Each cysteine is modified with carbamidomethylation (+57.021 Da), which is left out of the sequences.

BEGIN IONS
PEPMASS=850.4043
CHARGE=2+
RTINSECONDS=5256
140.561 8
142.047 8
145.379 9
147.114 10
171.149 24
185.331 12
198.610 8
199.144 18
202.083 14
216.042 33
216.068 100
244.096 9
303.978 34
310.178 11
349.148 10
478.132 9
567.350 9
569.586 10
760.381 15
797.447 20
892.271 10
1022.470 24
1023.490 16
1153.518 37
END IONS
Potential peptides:
#1 VVSNFMDFDDNGVLK: 90%
Modifications: none
Intensity explained: 30%
Bond coverage: 5 of 14
Fragment ions:
1153.518: y_10
171.149: a_2
1022.470: y_9
199.144: b_2
760.381: y_7
147.114: y_1
349.148: internal-SNF

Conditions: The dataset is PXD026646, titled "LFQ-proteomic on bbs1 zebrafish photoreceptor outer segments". Biological source: Danio rerio. Peptides were produced with trypsin as the protease. Run on Q Exactive HF, fragmented with HCD.